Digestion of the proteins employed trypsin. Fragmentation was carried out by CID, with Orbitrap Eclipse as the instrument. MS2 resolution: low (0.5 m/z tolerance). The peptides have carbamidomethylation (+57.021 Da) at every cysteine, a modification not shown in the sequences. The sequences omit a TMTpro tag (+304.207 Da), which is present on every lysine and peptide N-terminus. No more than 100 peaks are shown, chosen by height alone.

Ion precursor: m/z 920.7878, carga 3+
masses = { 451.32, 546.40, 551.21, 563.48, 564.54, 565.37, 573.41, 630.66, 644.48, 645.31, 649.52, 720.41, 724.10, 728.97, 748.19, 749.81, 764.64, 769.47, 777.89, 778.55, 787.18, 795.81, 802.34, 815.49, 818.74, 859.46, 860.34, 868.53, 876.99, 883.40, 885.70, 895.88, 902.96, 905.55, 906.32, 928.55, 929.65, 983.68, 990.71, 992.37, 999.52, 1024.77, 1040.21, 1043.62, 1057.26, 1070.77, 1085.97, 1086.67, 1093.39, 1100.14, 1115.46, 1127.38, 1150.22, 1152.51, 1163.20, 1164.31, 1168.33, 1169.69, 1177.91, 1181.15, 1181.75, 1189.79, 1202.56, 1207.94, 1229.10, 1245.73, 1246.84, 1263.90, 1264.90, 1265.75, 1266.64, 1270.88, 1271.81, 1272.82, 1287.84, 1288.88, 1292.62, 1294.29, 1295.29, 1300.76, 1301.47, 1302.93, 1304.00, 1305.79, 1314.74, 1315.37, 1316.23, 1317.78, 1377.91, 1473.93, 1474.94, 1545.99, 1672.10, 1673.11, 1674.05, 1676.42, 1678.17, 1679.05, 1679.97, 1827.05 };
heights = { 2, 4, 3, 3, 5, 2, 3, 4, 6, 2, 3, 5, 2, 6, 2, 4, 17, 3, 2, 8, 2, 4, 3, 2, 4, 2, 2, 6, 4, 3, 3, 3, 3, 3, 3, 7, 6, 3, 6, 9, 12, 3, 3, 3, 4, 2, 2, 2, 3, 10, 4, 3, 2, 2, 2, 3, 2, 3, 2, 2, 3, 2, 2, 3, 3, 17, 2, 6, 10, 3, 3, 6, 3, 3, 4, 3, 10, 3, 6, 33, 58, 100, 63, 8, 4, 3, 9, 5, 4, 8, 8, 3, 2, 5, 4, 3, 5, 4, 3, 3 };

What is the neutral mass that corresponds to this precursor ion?
Subtract 1.00728 from the m/z and multiply the result by 3: 2759.342 Da.

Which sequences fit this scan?
GTWERPGGAAPLGYDFW[Dioxidation]YQPR (90%)

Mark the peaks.
992.37 y17(2+), 1473.93 y11, 778.55 b4, 1474.94 y11 isotope, 928.55 y6, 990.71 b16(2+), 1287.84 b10, 563.48 y4, 649.52 b3, 1288.88 b10 isotope, 1043.62 y7, 1827.05 y16, 1070.77 b7-H2O

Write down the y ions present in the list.
y4, y6, y7, y11, y16 and y17.

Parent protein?
Methanethiol oxidase (SELENBP1, Q13228), residues 175 to 195.

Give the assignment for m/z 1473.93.
At m/z 1473.93: y11, corresponding to the last 11 residues (PLGYDFWYQPR), charge 1+.

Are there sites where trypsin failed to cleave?
No.